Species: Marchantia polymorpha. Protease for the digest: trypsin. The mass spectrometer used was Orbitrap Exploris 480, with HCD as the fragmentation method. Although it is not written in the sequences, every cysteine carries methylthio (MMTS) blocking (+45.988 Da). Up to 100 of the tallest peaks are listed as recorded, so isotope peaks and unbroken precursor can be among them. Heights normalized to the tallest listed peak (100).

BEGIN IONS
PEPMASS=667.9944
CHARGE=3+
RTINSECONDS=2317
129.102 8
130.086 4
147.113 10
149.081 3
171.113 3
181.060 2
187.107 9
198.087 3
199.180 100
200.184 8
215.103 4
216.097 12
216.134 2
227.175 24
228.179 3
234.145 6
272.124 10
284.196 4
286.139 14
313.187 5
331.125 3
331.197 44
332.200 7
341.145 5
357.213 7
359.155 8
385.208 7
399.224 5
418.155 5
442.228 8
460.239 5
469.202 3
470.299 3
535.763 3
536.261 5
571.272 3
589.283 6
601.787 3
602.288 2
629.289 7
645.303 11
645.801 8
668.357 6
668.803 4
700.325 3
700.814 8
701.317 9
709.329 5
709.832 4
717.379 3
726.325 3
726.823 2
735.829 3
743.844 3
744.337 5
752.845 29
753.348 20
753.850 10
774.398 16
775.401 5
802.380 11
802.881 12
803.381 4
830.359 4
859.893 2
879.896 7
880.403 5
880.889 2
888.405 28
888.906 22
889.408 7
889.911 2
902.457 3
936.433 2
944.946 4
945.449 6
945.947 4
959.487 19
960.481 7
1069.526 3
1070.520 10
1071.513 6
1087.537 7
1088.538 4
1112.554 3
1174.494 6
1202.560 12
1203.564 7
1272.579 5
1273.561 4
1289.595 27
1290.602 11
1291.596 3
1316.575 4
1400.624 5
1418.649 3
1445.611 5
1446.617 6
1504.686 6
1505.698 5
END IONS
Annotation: y1 147.113; y2 234.145; y3 331.197; y4 460.239; y5 589.283; y6 717.379; y7 774.398; y8 902.457; y10 1087.537; y11 1202.560; y11++ 601.787; y12 1289.595; y12++ 645.303; y13++ 709.329; y14 1504.686; y14++ 752.845; y15++ 802.380; y16++ 859.893; y17++ 888.405; y18++ 944.946; b2 227.175; b3 284.196; b4 399.224; y1-H2O 129.102; y1-NH3 130.086; y2-H2O 216.134; y3-H2O 313.187; y4-H2O 442.228; y5-H2O 571.272; y5-H2O++ 286.139; y10-H2O 1069.526; y10-NH3 1070.520; y10-NH3++ 535.763; y12-NH3 1272.579; y13-NH3 1400.624; y13-H2O++ 700.325; y13-NH3++ 700.814; y14-H2O++ 743.844; y14-NH3++ 744.337; y17-NH3++ 879.896; y18-NH3++ 936.433; a2 199.180; LG internal 171.113; VS internal 187.107; SQ-H2O internal 198.087; DV internal 215.103; SQ internal 216.097; GDV internal 272.124; QSD internal 331.125; GDVS internal 359.155; LGDV internal 385.208; SQSD internal 418.155; a2 M+1 200.184; b2 M+1 228.179; y3 M+1 332.200; y11++ M+1 602.288; y12++ M+1 645.801; y13-NH3++ M+1 701.317; y13++ M+1 709.832; y14++ M+1 753.348; y14++ M+2 753.850; y7 M+1 775.401; y15++ M+1 802.881; y15++ M+2 803.381; y17-NH3++ M+1 880.403; y17++ M+1 888.906; y17++ M+2 889.408; y17++ M+3 889.911; y18++ M+1 945.449; y18++ M+2 945.947; y10 M+1 1088.538; y11 M+1 1203.564; y12 M+1 1290.602; y12 M+2 1291.596; y14 M+1 1505.698
Top candidate: LLGDVSQSDQGQGKEEPSK
Estimated probability: 0.99
Not ruled out: n/a
Modifications: none
Monoisotopic mass: 2000.9651 Da
Matched intensity: 85%
Bond coverage: 17 of 18
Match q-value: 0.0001
Source protein: non-specific serine/threonine protein kinase (Mp_3g08670, A0AAF6AYR9)
Species: Marchantia polymorpha
Stretches of unproven order: Q10-G11